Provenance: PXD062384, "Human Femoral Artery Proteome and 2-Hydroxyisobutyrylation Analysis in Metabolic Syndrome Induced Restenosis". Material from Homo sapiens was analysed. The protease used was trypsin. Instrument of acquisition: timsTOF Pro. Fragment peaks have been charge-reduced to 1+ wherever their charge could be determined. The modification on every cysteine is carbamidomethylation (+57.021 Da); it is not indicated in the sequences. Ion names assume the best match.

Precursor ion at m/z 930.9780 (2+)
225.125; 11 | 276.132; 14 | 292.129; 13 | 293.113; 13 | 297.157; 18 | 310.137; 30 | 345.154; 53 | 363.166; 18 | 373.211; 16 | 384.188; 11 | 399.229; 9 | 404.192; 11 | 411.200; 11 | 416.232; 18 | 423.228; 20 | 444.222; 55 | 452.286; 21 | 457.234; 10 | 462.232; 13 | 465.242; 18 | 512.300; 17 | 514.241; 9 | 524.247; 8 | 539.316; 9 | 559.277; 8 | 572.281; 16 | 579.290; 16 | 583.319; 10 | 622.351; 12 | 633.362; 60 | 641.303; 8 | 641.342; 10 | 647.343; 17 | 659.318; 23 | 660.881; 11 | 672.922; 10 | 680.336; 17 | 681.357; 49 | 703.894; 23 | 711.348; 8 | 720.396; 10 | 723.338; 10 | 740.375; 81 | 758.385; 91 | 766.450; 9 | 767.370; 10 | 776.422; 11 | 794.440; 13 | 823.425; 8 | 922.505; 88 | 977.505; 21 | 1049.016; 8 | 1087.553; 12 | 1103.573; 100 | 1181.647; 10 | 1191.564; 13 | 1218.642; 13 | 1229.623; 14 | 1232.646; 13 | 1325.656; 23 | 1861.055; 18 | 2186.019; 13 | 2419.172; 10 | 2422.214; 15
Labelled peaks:
310.137 y2
423.228 y3
633.362 y5
720.396 y6
1103.573 y10
276.132 b2
363.166 b3
462.232 b4
559.277 b5
758.385 b7
1325.656 b13
292.129 y2-H2O
293.113 y2-NH3
345.154 b3-H2O
444.222 b4-H2O
740.375 b7-H2O
297.157 internal-PAQ
384.188 internal-PGQT
411.200 internal-QPGQ
452.286 internal-PLLQ
579.290 internal-PAQPGQ
Shortlist:
* FQSVPAQPGQTSPLLQY - secure
Modified residues: none | Elemental formula: C85H129N21O26 | Precursor mass error: -0.2 ppm | Intensity explained: 51% | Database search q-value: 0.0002 | Species: Homo sapiens | Precursor neutral mass: 1859.941 Da | Residues the ladder does not order: F1-Q2, A6-Q7, P8-T11, Q16-Y17